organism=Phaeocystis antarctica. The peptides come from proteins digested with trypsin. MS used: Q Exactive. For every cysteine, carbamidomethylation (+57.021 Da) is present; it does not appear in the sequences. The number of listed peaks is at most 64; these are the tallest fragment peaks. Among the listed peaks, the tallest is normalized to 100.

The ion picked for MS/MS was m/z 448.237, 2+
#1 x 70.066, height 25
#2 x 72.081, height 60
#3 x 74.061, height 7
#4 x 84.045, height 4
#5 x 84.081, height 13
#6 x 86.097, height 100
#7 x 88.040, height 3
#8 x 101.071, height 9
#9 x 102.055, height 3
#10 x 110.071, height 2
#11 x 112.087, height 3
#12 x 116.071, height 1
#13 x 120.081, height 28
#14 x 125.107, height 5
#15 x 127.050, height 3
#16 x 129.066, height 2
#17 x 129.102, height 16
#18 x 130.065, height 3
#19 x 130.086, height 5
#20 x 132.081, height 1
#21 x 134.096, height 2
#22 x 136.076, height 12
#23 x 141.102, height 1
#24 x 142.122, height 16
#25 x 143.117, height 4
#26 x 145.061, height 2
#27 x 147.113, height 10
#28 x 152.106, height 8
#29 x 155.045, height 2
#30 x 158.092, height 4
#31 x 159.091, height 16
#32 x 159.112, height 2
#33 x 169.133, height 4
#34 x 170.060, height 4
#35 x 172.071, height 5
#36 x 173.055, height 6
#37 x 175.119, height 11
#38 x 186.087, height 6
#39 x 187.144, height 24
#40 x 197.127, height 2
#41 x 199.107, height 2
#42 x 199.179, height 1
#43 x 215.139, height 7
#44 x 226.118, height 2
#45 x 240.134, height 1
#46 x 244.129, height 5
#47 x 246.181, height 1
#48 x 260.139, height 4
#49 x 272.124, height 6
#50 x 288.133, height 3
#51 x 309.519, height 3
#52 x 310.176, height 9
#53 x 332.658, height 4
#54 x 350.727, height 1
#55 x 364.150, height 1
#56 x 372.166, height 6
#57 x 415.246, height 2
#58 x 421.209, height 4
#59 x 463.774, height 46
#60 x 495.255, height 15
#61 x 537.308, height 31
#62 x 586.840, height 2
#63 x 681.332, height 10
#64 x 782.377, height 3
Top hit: LTWGQYK
Estimated probability: 98%
Alternatives: -
Modifications: none
Elemental formula: C43H62N10O11
Calculated mass: 894.4600 Da
Bond coverage: 5 of 6
Protein: VCBS repeat-containing protein (PANT1444_LOCUS16041, A0A7S0F2Q9)
Location: 94-100
Organism: Phaeocystis antarctica
Precursor neutral mass: 894.459 Da
Marked peaks:
ion	m/z
immonium T	74.061
immonium Q-17	84.045
immonium K-17	84.081
immonium L/I	86.097
immonium Q	101.071
y1-18	129.102
y1-17	130.086
immonium Y	136.076
y1	147.113
immonium W	159.091
a2	187.144
b2-18	197.127
b2	215.139
y2	310.176
y5-17(2+)	332.658
internal WGQ	372.166
y3-17	421.209
y4	495.255
y5	681.332
y6	782.377